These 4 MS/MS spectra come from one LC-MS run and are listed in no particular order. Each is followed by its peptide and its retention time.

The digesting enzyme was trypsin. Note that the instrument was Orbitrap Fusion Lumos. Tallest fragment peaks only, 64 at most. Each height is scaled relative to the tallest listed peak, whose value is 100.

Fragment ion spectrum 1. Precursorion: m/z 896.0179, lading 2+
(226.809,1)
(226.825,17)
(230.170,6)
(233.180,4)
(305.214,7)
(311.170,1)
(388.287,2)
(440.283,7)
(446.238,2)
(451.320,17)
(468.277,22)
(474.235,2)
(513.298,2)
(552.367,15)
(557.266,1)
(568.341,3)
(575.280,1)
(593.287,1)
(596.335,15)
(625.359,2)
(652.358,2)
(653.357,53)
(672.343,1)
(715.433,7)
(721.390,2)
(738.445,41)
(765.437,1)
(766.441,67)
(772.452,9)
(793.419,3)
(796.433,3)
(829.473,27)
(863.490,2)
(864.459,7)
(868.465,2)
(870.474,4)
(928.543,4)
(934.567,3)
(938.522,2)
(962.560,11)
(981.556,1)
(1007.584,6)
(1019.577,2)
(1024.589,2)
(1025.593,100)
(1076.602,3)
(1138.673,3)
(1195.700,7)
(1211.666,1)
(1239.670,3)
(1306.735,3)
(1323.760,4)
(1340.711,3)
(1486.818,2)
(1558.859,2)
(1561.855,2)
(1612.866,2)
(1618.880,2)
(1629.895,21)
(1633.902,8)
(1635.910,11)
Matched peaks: 305.214 whole tag; 311.170 internal PVGG; 440.283 a1+; 451.320 y1+; 468.277 b1+; 474.235 internal PVGGY; 513.298 y7++; 552.367 y2+; 568.341 a2+; 575.280 internal PVGGYT; 596.335 b2+; 625.359 a3+; 653.357 b3+; 715.433 y3+; 738.445 a4+; 766.441 b4+; 772.452 y4+; 829.473 y5+; 863.490 b5+; 928.543 y6+; 934.567 a6+; 962.560 b6+; 1007.584 y7-H2O+; 1019.577 b7+; 1025.593 y7+; 1076.602 b8+; 1138.673 y8+; 1195.700 y9+; 1211.666 a9+; 1239.670 b9+; 1306.735 y10-NH3+; 1323.760 y10+; 1340.711 b10+
Peptide: (tmtpro)-YQGIPVGGYTK(tmtpro) (prob. 0.99)
tR = 63.4 min

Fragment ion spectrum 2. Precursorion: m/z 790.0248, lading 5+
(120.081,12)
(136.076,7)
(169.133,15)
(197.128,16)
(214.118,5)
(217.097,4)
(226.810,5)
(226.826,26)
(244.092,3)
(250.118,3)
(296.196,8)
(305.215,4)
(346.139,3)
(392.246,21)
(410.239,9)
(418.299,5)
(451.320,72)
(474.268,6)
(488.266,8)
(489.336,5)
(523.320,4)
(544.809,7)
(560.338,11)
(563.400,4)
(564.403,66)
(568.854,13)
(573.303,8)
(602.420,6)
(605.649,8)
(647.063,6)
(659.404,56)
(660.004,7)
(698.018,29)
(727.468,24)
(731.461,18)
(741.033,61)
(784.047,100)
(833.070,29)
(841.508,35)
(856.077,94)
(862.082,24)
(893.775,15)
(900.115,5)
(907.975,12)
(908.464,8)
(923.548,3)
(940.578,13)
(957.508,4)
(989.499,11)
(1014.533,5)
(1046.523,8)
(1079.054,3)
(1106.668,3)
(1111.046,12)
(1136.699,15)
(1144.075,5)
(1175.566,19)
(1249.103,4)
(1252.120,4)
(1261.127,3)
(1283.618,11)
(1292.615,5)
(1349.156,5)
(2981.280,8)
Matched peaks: 120.081 Imm-F; 136.076 Imm-Y; 169.133 internal PV-CO; 197.128 internal PV; 214.118 internal VN; 244.092 internal NE; 296.196 internal PVV; 305.215 whole tag; 410.239 internal PVVN; 451.320 y1+; 488.266 b6++; 523.320 a2+; 544.809 b7++; 560.338 y7-NH3++; 564.403 y2+; 568.854 y7++; 573.303 internal PVVNY; 605.649 b14+++; 660.004 b15+++; 698.018 b16+++; 727.468 y3+; 741.033 b17+++; 784.047 b18+++; 833.070 b19+++; 841.508 y4+; 862.082 b20+++; 907.975 b14++; 923.548 y5-NH3+; 940.578 y5+; 957.508 b6-H2O+; 989.499 b15++; 1046.523 b16++; 1111.046 b17++; 1136.699 y7+; 1175.566 b18++; 1249.103 b19++; 1283.618 b20-H2O++; 1292.615 b20++; 1349.156 b21++
Peptide: (tmtpro)-VM(ox)VTSHLGRPTEGEYNEEFSLLPVVNYLK(tmtpro) (prob. 0.99)
tR = 87.3 min

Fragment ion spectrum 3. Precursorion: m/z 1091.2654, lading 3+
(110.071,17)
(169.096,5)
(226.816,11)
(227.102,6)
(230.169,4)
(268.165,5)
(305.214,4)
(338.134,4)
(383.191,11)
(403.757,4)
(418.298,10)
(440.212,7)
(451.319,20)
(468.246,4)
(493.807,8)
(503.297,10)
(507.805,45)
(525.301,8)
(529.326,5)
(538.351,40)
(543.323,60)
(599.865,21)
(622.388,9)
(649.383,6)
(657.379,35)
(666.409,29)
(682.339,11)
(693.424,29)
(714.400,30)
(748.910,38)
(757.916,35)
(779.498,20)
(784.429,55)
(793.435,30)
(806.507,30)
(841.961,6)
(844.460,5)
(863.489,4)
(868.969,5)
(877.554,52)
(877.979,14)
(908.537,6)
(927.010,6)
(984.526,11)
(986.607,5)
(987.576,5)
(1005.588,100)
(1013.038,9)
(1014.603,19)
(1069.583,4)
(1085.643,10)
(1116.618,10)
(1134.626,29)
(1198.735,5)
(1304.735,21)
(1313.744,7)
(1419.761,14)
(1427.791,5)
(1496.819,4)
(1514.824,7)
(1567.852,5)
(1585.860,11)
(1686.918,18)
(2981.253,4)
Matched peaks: 110.071 Imm-H; 169.096 internal AP; 227.102 internal EP; 268.165 internal PAV; 305.214 whole tag; 383.191 internal PAVD; 418.298 b1+; 440.212 internal PAVDG; 451.319 y1+; 468.246 internal PELQ; 503.297 y6++; 507.805 b7++; 538.351 y2+; 543.323 b8++; 599.865 b9++; 622.388 b3+; 649.383 y3-NH3+; 657.379 b10++; 666.409 y3+; 693.424 b4+; 714.400 b11++; 748.910 b12-H2O++; 757.916 b12++; 779.498 y4+; 784.429 b13-H2O++; 793.435 b13++; 806.507 b5+; 841.961 b14++; 868.969 b15-NH3++; 908.537 y5+; 927.010 b16++; 984.526 b17++; 986.607 a7+; 987.576 y6-H2O+; 1005.588 y6+; 1013.038 b18++; 1014.603 b7+; 1069.583 b19++; 1085.643 b8+; 1116.618 y7-H2O+; 1134.626 y7+; 1304.735 y9+; 1313.744 b10+; 1419.761 y10+; 1427.791 b11+; 1496.819 b12-H2O+; 1514.824 b12+; 1567.852 b13-H2O+; 1585.860 b13+; 1686.918 y13+
Peptide: (tmtpro)-LGFAIAHALDNSAPAVDGIEPELQSK(tmtpro) (prob. 0.99)
tR = 88.0 min

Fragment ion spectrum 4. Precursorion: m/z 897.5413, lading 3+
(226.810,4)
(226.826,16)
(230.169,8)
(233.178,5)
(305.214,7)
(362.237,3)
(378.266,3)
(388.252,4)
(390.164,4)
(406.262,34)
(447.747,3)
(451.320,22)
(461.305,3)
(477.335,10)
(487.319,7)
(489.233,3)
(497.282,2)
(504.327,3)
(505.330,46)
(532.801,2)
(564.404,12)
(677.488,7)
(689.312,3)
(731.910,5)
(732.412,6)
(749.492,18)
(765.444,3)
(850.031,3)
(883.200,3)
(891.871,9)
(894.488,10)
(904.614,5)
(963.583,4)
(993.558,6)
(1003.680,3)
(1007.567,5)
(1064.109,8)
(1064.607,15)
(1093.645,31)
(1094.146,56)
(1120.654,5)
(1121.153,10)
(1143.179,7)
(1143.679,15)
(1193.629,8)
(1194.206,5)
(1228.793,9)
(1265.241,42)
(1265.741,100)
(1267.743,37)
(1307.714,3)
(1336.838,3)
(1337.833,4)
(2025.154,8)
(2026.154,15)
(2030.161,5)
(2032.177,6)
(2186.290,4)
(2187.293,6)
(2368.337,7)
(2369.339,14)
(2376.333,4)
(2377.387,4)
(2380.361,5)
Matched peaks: 305.214 whole tag; 378.266 a1+; 390.164 internal PYE; 406.262 b1+; 451.320 y1+; 477.335 a2+; 487.319 b2-H2O+; 489.233 internal VPYE; 505.330 b2+; 564.404 y2+; 677.488 y3+; 689.312 internal PYEVAE; 731.910 b10++; 732.412 b10++ isotope; 749.492 y11++; 765.444 b4+; 891.871 parent-NH3+++; 894.488 b5+; 904.614 y6+; 963.583 y15++; 993.558 b6+; 1003.680 y7+; 1007.567 b16++; 1064.109 b17++; 1064.607 b17++ isotope; 1093.645 y17++; 1094.146 y17++ isotope; 1120.654 b18++; 1121.153 b18++ isotope; 1143.179 y18++; 1143.679 y18++ isotope; 1193.629 b8+; 1228.793 y9+; 2186.290 y17+; 2187.293 y17+ isotope
Peptide: (tmtpro)-TVPYEVAEIRPQVGGIIIK(tmtpro) (prob. 0.99)
tR = 82.6 min